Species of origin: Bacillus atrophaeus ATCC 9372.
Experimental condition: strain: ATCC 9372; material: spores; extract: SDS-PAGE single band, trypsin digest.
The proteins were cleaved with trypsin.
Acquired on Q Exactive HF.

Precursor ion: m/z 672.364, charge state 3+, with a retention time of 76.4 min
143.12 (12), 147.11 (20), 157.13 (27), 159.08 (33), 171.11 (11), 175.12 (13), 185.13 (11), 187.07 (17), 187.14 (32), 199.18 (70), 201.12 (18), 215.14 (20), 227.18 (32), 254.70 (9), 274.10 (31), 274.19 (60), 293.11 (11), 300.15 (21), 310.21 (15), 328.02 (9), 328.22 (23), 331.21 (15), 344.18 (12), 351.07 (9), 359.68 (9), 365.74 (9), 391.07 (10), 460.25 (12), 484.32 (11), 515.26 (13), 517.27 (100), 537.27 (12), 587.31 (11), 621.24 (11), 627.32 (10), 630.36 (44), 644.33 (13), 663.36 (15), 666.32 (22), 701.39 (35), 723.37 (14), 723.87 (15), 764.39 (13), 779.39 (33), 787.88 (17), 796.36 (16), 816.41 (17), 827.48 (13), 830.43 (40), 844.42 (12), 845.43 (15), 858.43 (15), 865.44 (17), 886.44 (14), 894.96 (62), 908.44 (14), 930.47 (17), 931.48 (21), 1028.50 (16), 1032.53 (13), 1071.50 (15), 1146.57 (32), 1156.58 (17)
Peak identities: 175.12 y_1 +R, 331.21 y_3 +VG, 460.25 y_4 +E, 517.27 y_5 +G, 630.36 y_6 +L, 701.39 y_7 +A, 830.43 y_8 +E, 931.48 y_9 +T, 1032.53 y_10 +T, 1146.57 y_11 +N, 723.37 y_14^2 +NGK, 787.88 y_15^2 +E, 894.96 y_17^2 +TL, 227.18 b_2 +LI, 328.22 b_3 +T, 886.44 y_17-17^2, 310.21 b_3-18, 199.18 a_2, 143.12 internal-LG-28, 157.13 internal-AL-28, 171.11 internal-LG, 185.13 internal-AL, 187.07 internal-GE, 187.14 internal-IT-28, 215.14 internal-IT, 300.15 internal-LGE, 723.87 y_14^2 iso1
Top candidate: LITLENGKNTTEALGEVGR
Match confidence: high
Modifications: none
Elemental formula: C85H147N25O31
Bond coverage: 14 of 18
Precursor neutral mass: 2014.070 Da
Further peaks fit a co-eluting peptide: SADLMTDKKYTFEVDVR, 3+, precursor 673.34. Ions: 159.08 b_2, 274.10 b_3, 274.19 y_2, 764.39 y_6, 865.44 y_7, 1028.50 y_8